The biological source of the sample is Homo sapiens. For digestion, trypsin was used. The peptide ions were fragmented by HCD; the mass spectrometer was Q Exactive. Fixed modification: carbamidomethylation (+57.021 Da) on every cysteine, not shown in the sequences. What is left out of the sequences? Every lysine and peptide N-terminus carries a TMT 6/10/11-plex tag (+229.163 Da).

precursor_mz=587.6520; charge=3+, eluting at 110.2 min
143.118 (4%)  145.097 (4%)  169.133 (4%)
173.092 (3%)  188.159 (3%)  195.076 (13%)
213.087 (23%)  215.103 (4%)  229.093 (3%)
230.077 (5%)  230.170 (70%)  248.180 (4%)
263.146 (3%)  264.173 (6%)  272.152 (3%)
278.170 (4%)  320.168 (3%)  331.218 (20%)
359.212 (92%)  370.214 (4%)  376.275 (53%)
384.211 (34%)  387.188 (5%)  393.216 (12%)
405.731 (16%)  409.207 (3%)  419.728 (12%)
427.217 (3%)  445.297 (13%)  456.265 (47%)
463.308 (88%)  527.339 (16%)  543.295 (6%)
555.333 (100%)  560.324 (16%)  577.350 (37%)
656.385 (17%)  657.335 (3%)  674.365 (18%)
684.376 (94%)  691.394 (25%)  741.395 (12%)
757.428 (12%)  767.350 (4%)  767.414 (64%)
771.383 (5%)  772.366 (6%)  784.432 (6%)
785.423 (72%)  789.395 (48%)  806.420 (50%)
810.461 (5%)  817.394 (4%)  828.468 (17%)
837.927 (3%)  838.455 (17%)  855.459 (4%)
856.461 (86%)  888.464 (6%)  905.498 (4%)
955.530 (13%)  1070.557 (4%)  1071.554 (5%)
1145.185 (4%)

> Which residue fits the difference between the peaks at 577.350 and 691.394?
The gap amounts to 114.044; the matching residue is asparagine (N) at residue mass 114.043.

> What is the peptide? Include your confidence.
EPVETAVDNNSK
Confidence: 99%
Other candidates: none found

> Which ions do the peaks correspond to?
145.10: internal-TA-CO, 173.09: internal-TA, 215.10: internal-VD, 229.09: internal-NN, 230.08: internal-DN, 230.17: whole tag, 331.22: a1, 359.21: b1, 376.28: y1, 387.19: internal-TAVD, 427.22: internal-PVET, 445.30: y2-H2O, 456.27: b2, 463.31: y2, 527.34: a3, 555.33: b3, 560.32: y3-NH3, 577.35: y3, 656.39: a4, 674.37: y4-NH3, 684.38: b4, 691.39: y4, 757.43: a5, 767.41: b5-H2O, 785.42: b5, 789.40: y5-NH3, 806.42: y5, 828.47: a6, 838.46: b6-H2O, 856.46: b6, 888.46: y6-NH3, 955.53: b7, 1070.56: b8, 1071.55: b8 isotope

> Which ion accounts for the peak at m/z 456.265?
Identity of m/z 456.265: b2 - the first 2 residues (EP), charge 1+.

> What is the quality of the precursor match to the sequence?
Error -0.9 ppm vs. calculated m/z 587.6525.